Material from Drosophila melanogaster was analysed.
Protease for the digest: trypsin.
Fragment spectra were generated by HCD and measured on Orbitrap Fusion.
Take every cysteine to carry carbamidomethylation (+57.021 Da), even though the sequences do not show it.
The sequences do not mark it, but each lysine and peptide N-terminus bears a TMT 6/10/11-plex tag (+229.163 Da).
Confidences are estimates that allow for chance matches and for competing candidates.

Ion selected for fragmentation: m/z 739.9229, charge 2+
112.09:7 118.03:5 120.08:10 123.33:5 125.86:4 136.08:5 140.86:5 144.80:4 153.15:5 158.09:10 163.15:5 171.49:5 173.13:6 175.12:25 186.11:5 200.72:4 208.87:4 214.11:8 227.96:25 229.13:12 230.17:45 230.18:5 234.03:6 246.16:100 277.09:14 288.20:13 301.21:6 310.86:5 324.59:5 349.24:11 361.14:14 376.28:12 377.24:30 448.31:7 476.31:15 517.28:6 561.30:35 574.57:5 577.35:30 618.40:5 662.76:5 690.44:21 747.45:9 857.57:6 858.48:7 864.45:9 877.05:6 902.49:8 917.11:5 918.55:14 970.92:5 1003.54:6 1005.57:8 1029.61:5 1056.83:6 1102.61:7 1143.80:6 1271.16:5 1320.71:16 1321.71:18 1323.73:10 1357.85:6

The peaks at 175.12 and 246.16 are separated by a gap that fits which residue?
They sit 71.04 apart, and that matches alanine (A) (residue mass 71.04).

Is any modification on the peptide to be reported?
Negative.

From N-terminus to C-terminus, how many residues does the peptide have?
11 residues.

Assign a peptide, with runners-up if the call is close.
FVTILDSLDAR 99%

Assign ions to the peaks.
- 175.12: y1
- 246.16: y2
- 561.30: y5
- 902.49: y8
- 1003.54: y9
- 1102.61: y10
- 377.24: b1
- 476.31: b2
- 577.35: b3
- 690.44: b4
- 918.55: b6
- 1005.57: b7
- 158.09: y1-NH3
- 229.13: y2-NH3
- 349.24: a1
- 448.31: a2
- 112.09: immonium R-NH3
- 120.08: immonium F
- 230.17: intact tag